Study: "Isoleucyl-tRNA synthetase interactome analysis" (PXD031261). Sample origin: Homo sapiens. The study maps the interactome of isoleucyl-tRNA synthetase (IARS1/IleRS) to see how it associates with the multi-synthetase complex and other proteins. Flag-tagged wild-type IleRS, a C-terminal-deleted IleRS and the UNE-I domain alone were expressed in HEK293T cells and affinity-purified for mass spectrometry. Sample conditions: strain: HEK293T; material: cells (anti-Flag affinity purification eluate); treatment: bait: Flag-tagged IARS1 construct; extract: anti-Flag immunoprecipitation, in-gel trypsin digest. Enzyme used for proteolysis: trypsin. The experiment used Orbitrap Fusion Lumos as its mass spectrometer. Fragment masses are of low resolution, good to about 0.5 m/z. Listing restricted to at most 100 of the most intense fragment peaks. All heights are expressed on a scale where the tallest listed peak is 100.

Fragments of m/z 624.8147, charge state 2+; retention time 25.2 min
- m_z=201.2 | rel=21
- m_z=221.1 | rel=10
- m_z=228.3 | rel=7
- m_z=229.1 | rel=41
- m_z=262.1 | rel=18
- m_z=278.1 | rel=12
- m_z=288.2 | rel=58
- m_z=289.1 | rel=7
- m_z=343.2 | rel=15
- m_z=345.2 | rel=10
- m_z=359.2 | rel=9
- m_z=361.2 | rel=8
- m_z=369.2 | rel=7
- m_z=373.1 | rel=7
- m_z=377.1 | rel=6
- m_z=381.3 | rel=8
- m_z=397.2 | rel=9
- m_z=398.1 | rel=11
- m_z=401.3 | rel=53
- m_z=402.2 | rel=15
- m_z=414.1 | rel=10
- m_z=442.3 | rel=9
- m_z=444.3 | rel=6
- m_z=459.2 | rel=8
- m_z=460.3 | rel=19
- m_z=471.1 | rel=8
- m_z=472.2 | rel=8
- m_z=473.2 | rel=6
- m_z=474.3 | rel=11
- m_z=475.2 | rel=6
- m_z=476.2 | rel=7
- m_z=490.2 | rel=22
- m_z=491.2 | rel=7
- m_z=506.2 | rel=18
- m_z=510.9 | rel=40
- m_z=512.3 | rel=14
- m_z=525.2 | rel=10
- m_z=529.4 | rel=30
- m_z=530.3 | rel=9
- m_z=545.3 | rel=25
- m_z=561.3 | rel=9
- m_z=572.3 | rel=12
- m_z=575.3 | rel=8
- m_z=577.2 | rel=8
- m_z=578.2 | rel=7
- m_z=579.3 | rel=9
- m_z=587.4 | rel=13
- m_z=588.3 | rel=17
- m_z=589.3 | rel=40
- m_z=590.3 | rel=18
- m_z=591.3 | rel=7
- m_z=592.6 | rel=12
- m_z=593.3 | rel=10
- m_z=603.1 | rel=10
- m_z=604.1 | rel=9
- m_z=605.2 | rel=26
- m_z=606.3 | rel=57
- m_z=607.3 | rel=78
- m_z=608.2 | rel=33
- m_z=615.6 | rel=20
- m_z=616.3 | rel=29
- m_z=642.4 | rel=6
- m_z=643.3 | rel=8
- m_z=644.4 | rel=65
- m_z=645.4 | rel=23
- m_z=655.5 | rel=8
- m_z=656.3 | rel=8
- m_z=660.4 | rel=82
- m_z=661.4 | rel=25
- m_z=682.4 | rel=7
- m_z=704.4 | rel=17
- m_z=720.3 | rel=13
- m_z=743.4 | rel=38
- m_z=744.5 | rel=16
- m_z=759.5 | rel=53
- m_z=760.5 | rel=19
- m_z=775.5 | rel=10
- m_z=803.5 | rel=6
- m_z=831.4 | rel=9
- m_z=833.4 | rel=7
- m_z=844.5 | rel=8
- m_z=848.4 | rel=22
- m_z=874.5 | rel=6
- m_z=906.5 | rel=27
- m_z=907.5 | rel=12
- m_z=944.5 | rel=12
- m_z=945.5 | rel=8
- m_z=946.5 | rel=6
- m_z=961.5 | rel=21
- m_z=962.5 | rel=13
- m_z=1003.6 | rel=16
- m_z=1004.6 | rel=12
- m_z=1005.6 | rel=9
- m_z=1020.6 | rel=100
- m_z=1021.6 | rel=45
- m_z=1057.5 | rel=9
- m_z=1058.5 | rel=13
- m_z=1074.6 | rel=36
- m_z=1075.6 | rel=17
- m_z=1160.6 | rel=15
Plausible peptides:
#1 VENM(diox)VDQLLR 90%
Formula: C51H89N15O19S
Calculated mass: 1247.6180 Da
Intensity explained: 46%
Cleavages seen: 9 of 9
Protein's organism: Homo sapiens
Observed mass: 1247.615 Da
Order taken from the database: none
Fragment assignments:
| m/z | ion |
|---|---|
| 201.2 | a2 |
| 229.1 | b2 |
| 288.2 | y2 |
| 343.2 | b3 |
| 401.3 | y3 |
| 402.2 | y3 13C |
| 506.2 | b4 |
| 510.9 | y8 2+ |
| 529.4 | y4 |
| 530.3 | y4 13C |
| 575.3 | y9 2+ |
| 587.4 | b5-H2O |
| 588.3 | b5-NH3 |
| 644.4 | y5 |
| 645.4 | y5 13C |
| 720.3 | b6 |
| 743.4 | y6 |
| 744.5 | y6 13C |
| 831.4 | b7-NH3 |
| 848.4 | b7 |
| 906.5 | y7 |
| 907.5 | y7 13C |
| 944.5 | b8-NH3 |
| 945.5 | b8-NH3 13C |
| 961.5 | b8 |
| 962.5 | b8 13C |
| 1003.6 | y8-NH3 |
| 1004.6 | y8-NH3 13C |
| 1020.6 | y8 |
| 1021.6 | y8 13C |
| 1057.5 | b9-NH3 |
| 1074.6 | b9 |
| 1075.6 | b9 13C |